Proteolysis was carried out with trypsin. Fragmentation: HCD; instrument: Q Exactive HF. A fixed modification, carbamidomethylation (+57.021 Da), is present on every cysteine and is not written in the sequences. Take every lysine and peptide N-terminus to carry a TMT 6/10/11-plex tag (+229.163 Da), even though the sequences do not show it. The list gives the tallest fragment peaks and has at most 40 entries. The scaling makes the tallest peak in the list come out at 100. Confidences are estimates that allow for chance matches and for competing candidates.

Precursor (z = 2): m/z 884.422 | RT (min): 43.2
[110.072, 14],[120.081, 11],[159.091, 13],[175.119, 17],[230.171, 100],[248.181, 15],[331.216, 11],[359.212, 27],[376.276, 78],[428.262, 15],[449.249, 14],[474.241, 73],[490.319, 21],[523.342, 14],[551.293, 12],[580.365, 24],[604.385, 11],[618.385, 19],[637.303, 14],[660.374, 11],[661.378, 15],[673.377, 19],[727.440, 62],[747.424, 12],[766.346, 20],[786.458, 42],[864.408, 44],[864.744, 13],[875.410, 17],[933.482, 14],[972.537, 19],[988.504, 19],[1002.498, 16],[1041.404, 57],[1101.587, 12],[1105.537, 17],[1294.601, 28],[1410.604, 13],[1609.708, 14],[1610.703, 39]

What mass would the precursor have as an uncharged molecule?
From (m/z − 1.00728) × 2 we get 1766.829 Da.

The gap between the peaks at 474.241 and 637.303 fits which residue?
A residue mass of 163.063, that of tyrosine (Y), matches the observed gap of 163.062.

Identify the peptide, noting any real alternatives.
EDYECDFGFK
How sure: 99%

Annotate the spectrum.
376.276: y1 | 523.342: y2 | 580.365: y3 | 727.440: y4 | 1002.498: y6 | 1294.601: y8 | 359.212: b1 | 474.241: b2 | 637.303: b3 | 766.346: b4 | 1041.404: b6 | 331.216: a1 | 875.410: prec-H2O 2+ | 120.081: immonium F | 230.171: cleaved tag

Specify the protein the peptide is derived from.
Sortilin-related receptor (Sorl1, P0DSP1), residues 680 to 689.

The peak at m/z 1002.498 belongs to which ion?
mz=1002.498; ion=y6; description=the last 6 residues (CDFGFK), charge 1+

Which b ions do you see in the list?
b1, b2, b3, b4 and b6.